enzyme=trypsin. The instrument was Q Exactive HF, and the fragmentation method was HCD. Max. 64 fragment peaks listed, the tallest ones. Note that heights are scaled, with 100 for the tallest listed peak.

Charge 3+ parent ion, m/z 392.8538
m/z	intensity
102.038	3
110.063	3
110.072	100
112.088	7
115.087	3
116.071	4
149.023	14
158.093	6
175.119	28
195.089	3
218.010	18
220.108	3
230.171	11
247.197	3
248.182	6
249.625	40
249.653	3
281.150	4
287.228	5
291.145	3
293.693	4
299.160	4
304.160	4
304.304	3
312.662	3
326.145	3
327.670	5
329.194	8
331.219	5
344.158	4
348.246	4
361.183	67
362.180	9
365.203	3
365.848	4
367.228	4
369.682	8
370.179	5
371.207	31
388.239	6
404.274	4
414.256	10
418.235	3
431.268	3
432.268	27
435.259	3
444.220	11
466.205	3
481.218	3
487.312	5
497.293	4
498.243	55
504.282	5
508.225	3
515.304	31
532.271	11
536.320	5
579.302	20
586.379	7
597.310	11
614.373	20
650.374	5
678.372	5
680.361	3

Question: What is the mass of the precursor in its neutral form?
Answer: Multiplying (m/z − 1.00728) by 3 gives a neutral mass of 1175.540 Da.

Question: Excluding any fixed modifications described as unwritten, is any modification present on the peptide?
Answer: The answer is yes: a TMT 6/10/11-plex tag on the N-terminus and oxidation on M6.

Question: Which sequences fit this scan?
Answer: (tmt)-MGNHDM(ox)AR - 95%

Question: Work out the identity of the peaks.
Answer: 175.119 [y1+] | 508.225 [y4+] | 418.235 [b2+] | 532.271 [b3+] | 466.205 [b6++] | 158.093 [y1-NH3+] | 329.194 [y3-CH4SO+] | 444.220 [y4-CH4SO+] | 504.282 [a3+] | 110.072 [imm H] | 112.088 [imm R-NH3] | 230.171 [tag ion]

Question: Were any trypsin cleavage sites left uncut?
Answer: None were missed.

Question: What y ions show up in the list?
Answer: y1 and y4.

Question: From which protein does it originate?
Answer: Integrator complex subunit 7 (Ints7, A0ABK0LTG8), residues 544 to 551.